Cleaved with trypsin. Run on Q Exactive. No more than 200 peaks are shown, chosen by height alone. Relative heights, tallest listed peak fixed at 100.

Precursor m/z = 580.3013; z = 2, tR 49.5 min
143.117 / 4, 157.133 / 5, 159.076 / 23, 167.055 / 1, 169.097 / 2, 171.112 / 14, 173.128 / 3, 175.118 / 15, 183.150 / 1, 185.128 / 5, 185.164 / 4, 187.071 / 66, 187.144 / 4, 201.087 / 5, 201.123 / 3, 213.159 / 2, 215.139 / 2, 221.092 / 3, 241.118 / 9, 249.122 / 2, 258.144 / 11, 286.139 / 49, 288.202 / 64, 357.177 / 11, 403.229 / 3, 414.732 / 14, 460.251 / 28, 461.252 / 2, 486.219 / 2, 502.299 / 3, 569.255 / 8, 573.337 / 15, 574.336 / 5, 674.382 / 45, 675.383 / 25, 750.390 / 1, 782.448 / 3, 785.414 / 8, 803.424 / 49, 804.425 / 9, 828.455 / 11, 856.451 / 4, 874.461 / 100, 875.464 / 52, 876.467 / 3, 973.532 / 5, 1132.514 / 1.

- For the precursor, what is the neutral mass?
  The value is 1158.588 Da, the product of (m/z − 1.00728) and 2.

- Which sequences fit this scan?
  - DAVAQ(deam)TIGN(deam)LR | 99%

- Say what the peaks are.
  175.118 [y1], 288.202 [y2], 403.229 [y3], 460.251 [y4], 573.337 [y5], 674.382 [y6], 803.424 [y7], 874.461 [y8], 973.532 [y9], 187.071 [b2], 286.139 [b3], 357.177 [b4], 486.219 [b5], 785.414 [y7-H2O], 856.451 [y8-H2O], 569.255 [b6-H2O], 159.076 [a2], 258.144 [a3], 143.117 [internal AV-CO], 171.112 [internal AV], 187.144 [internal TI-CO], 201.087 [internal AQ(deam)], 215.139 [internal TI], 461.252 [y4 13C], 574.336 [y5 13C], 675.383 [y6 13C], 804.425 [y7 13C], 875.464 [y8 13C], 876.467 [y8 13C2]

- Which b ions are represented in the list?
  b2, b3, b4 and b5.